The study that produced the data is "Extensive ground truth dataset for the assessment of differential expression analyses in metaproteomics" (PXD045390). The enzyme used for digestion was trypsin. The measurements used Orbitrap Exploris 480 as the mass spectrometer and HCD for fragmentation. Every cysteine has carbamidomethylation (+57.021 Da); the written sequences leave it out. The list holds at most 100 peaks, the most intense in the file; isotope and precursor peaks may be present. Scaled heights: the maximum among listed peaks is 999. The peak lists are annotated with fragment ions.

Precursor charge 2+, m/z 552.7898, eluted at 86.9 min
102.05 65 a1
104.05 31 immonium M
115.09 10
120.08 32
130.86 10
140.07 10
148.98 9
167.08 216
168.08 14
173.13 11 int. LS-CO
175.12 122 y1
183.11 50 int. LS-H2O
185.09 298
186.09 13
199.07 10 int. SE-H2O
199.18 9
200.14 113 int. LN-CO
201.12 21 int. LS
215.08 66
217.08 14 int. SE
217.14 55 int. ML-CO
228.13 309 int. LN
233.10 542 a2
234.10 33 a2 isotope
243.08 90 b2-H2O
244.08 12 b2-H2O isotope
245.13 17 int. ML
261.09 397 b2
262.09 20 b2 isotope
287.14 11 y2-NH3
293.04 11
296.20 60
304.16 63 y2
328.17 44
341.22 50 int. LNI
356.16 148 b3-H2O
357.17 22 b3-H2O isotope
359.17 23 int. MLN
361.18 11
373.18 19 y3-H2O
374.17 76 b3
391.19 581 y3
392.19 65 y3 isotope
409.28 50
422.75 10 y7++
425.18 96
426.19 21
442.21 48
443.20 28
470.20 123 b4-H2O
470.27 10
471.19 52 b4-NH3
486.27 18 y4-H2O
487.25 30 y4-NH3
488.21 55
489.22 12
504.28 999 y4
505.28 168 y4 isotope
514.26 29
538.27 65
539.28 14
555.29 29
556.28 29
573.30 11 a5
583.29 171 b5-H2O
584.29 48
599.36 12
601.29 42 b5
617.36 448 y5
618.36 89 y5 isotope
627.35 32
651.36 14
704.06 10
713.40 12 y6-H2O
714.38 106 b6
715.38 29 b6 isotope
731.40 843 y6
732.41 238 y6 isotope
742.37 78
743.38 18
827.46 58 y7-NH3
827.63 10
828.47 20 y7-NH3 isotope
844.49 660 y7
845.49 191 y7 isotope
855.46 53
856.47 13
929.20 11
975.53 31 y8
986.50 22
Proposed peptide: EMLNILSER - 99%
Chemical formula: C46H81N13O16S; Error: +0.5 ppm; Intensity explained: 82%; Backbone bonds with an ion: 8 of 8